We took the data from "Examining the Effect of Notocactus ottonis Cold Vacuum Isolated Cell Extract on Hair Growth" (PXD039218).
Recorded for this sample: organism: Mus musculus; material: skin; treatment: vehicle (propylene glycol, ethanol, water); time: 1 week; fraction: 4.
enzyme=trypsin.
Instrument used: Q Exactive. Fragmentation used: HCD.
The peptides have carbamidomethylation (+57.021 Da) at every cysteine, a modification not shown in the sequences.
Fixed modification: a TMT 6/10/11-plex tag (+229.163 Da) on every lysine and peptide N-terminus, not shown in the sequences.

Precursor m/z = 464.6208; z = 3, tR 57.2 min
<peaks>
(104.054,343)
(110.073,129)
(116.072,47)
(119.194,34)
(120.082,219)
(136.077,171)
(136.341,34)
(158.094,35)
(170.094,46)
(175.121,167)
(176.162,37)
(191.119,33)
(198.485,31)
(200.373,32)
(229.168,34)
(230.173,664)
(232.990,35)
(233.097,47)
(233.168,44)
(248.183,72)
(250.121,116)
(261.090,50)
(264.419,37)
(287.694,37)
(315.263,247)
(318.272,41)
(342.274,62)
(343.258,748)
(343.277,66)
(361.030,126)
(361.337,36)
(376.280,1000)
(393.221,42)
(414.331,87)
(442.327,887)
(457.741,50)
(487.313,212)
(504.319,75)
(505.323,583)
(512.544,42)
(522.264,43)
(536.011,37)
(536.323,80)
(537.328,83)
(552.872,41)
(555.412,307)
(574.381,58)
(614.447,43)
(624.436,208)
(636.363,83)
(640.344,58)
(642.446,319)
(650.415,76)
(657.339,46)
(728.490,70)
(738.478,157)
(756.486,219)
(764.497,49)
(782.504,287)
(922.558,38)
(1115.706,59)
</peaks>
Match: IVLSNMEK (confidence 99%)
Chemical formula: C56[13C]8H112N12[15N]2O17S | Calculated monoisotopic mass: 1390.8260 Da | Mass error: +10.5 ppm | Backbone bonds with an ion: 7 of 7 | Source protein: Inositol monophosphatase 1 (Impa1, O55023) | Neutral mass: 1390.841 Da | Order taken from the database: none
Peak assignments:
  104.054 imm(M)
  230.173 whole tag
  315.263 a1
  343.258 b1
  376.280 y1
  414.331 a2
  442.327 b2
  487.313 y2-H2O
  505.323 y2
  555.412 b3
  614.447 a4
  624.436 b4-H2O
  636.363 y3
  642.446 b4
  728.490 a5
  738.478 b5-H2O
  756.486 b5